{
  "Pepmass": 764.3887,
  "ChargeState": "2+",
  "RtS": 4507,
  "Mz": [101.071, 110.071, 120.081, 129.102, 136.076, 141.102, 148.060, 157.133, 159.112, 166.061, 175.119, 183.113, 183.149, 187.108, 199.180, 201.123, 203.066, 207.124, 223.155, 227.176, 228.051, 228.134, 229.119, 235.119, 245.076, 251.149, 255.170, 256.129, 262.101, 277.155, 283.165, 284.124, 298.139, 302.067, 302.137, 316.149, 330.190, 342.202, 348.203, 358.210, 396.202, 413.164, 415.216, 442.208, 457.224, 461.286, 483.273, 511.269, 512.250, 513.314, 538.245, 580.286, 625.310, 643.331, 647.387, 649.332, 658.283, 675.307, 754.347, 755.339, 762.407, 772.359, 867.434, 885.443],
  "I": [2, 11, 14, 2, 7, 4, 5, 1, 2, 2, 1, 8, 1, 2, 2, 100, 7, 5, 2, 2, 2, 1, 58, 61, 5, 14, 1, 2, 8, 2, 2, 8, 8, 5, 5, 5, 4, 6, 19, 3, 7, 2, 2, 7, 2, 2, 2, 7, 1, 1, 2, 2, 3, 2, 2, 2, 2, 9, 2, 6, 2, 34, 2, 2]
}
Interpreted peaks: y1 148.060 | y2 262.101 | y4 538.245 | y5 675.307 | y6 772.359 | y7 885.443 | b2 229.119 | b3 342.202 | b4 457.224 | b6 643.331 | y2-NH3 245.076 | y5-NH3 658.283 | y6-H2O 754.347 | y6-NH3 755.339 | y7-H2O 867.434 | b6-H2O 625.310 | a2 201.123 | internal SV-CO 159.112 | internal SV 187.108 | internal LL-CO 199.180 | internal DS 203.066 | internal PH-CO 207.124 | internal HL-CO 223.155 | internal LL 227.176 | internal PH 235.119 | internal HL 251.149 | internal LY 277.155 | internal LDS-H2O 298.139 | internal LDS 316.149 | internal LPH 348.203 | internal LDSV 415.216 | internal LPHL 461.286 | imm. H 110.071 | imm. Y 136.076
Assignment: DLLDSVLPHLYNE
Match confidence: 99%
Mods: none
Molecular formula: C69H106N16O23
Theoretical neutral mass: 1526.7617 Da
Bonds covered: 9 of 12
Neutral mass: 1526.763 Da

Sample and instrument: Sample organism: Mus musculus. The protein sample was treated with trypsin for digestion. The experiment used Q Exactive HF as its mass spectrometer.